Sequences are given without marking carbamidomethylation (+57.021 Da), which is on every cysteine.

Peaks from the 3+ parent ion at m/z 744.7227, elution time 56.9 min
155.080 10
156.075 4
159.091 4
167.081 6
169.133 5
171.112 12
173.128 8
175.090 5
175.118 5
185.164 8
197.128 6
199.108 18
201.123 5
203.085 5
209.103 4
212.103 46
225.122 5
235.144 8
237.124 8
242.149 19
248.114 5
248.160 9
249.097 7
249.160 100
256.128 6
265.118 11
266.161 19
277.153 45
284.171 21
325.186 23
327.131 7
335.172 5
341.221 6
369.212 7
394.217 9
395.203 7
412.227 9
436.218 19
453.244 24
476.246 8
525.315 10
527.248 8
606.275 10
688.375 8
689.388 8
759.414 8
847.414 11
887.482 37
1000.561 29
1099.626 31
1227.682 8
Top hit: YLMASDPNLQVLGAAYIQHK
Conf.: secure
Next best: nothing close
Precursor mass error: +2.4 ppm
Backbone bonds with an ion: 10 of 19
Protein: Plakophilin-3 (PKP3, Q9Y446)
Organism: Homo sapiens
Residues whose order the peaks leave open: Y1-L2, M3-L9, G13-A14, H19-K20
Matched peaks:
155.080 10 unknown
156.075 4 unknown
159.091 4 unknown
167.081 6 unknown
169.133 5 unknown
171.112 12 int(LG)
173.128 8 unknown
175.090 5 int(MA-CO)
175.118 5 unknown
185.164 8 unknown
197.128 6 unknown
199.108 18 unknown
201.123 5 unknown
203.085 5 int(MA)
209.103 4 unknown
212.103 46 int(PN)
225.122 5 unknown
235.144 8 unknown
237.124 8 unknown
242.149 19 int(LQ)
248.114 5 unknown
248.160 9 unknown
249.097 7 unknown
249.160 100 a2
256.128 6 unknown
265.118 11 unknown
266.161 19 y2-H2O
277.153 45 b2
284.171 21 y2
325.186 23 int(PNL)
327.131 7 int(DPN)
335.172 5 unknown
341.221 6 int(LQV)
369.212 7 unknown
394.217 9 y3-H2O
395.203 7 y3-NH3
412.227 9 y3
436.218 19 unknown
453.244 24 int(PNLQ)
476.246 8 unknown
525.315 10 y4
527.248 8 unknown
606.275 10 unknown
688.375 8 y5
689.388 8 unknown
759.414 8 y6
847.414 11 unknown
887.482 37 y8
1000.561 29 y9
1099.626 31 y10
1227.682 8 y11
Further peaks fit a co-eluting peptide: TPGIWLLHCHVTDHIHAGMETTYTVLQNEDTK (5+, m/z 744.36): b2 199.11, y2 248.16, b3 256.13, b4 369.21, y5 606.28, y7 847.41

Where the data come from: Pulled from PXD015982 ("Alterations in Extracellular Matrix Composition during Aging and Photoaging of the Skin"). organism=Homo sapiens. Conditions of this sample: material: skin, inner arm (sun-protected); extract: cellular fraction (NaCl/CHAPS). Proteolytic enzyme: trypsin. Instrument: LTQ Orbitrap Velos.